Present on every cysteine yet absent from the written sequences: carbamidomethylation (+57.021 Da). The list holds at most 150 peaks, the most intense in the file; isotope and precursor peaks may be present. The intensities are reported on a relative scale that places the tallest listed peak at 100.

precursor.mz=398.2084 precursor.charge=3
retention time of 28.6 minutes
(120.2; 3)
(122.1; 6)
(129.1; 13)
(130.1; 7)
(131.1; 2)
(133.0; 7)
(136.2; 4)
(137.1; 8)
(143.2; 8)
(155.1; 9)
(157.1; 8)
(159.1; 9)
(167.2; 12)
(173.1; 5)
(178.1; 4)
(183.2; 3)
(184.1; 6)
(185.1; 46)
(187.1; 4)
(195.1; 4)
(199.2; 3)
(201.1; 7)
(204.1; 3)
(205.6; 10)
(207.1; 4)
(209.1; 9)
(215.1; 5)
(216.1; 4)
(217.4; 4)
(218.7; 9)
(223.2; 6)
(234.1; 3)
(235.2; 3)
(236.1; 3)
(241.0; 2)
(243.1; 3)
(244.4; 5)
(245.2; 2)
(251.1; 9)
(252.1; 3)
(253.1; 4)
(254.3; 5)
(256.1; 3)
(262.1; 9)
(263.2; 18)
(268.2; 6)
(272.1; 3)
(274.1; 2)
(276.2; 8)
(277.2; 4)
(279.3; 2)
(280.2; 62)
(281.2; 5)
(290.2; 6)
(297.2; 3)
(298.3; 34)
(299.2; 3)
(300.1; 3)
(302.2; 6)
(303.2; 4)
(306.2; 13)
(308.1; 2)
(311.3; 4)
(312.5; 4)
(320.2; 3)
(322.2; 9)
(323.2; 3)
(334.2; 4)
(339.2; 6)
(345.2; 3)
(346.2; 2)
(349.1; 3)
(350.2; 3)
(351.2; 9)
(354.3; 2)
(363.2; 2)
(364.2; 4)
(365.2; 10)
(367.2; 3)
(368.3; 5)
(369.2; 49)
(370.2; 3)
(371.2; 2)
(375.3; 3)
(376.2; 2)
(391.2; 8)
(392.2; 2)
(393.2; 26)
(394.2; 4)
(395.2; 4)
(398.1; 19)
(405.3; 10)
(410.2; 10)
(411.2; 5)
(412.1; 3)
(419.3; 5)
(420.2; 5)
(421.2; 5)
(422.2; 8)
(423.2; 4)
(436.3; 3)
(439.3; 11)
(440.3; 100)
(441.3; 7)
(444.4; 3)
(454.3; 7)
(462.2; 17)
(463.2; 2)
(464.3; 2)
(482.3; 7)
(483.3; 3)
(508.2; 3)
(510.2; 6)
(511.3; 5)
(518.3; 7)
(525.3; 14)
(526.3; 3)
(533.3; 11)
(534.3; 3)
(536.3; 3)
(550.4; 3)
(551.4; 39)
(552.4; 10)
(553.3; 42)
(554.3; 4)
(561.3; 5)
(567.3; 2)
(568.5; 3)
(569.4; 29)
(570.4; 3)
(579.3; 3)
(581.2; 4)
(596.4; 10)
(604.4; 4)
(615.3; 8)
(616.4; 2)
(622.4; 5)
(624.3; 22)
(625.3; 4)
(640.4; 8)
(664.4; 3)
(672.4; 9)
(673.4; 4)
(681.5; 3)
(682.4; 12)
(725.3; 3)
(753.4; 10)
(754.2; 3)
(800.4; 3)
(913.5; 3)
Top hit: AAHLCAEAALR(+10)
Conf.: high
Modified residues: a heavy SILAC label on R11 | Formula: C43[13C]6H83N13[15N]4O15S | Theoretical neutral mass: 1191.6058 Da | Organism: Homo sapiens | Residues whose order the peaks leave open: none
Annotated peaks: y4 (440.3); b3 (280.2); y3 (369.2); y1 (185.1); b5 (553.3); y2 (298.3); y5 (569.4); b4 (393.2); b6 (624.3); y1-H2O (167.2); b9-H2O^2+ (439.3); a4 (365.2); b7 (753.4); b3-H2O (262.1); y9^3+ or y3-H2O (351.2); b2 (143.2); y6 (640.4); y4 isotope (441.3); b4 isotope (394.2); b5 isotope (554.3); b6 isotope (625.3); y3 isotope (370.2); y5 isotope (570.4); b7 isotope (754.2); y7 (800.4); y8 (913.5)

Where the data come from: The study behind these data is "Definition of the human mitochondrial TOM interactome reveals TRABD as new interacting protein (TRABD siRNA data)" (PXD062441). organism=Homo sapiens. Sample conditions: strain: HEK293 Flp-In T-REx; material: whole cell lysate; medium: SILAC DMEM high glucose with 10% dialyzed FBS; time: 72 h after siRNA transfection; silac mix: TRABD siRNA versus non-targeting siRNA. The digestion used trypsin. Instrument = Orbitrap Ascend; fragmentation = HCD. Fragment masses are of low resolution, good to about 0.5 m/z.